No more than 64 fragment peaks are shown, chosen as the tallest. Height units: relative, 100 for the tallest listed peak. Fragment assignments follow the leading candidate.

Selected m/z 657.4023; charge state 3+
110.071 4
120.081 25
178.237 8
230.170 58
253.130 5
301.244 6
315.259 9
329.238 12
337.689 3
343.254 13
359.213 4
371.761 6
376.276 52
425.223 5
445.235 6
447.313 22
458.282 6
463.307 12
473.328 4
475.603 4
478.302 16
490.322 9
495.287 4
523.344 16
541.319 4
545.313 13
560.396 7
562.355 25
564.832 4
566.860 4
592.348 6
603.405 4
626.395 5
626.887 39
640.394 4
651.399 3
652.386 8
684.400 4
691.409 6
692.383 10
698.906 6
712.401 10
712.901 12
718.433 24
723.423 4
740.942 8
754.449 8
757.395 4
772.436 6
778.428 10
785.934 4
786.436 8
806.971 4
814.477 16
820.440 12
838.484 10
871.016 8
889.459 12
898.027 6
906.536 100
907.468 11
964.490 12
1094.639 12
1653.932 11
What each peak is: {"120.081": "F immonium", "230.170": "whole tag", "315.259": "a1", "343.254": "b1", "376.276": "y1", "463.307": "y2", "490.322": "b2", "562.355": "int. GK(+229.16)F", "566.860": "b6^2+", "592.348": "y3", "603.405": "b3", "626.887": "y7^2+", "640.394": "b7^2+", "651.399": "precursor-H2O^3+", "684.400": "y8^2+", "718.433": "b4", "740.942": "y9^2+", "754.449": "b9^2+", "814.477": "y10^2+", "838.484": "y5"}
Proposed sequence: (+229.16)-LFIDGK(+229.16)FVESK(+229.16)
Estimated probability: 99%
Chemical formula: C85[13C]12H155N16[15N]3O23
Explained intensity: 43%
Protein: methylmalonate-semialdehyde dehydrogenase (CoA acylating) (ALDH6A1, A0ABI8AAA9)
Residues: 77-87
Organism: Felis catus

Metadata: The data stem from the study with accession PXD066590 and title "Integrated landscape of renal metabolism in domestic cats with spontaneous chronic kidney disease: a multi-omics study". The sample originates from Felis catus. Sample details: material: kidney medulla. Digestion was done with trypsin. The instrument used was Orbitrap Fusion Lumos.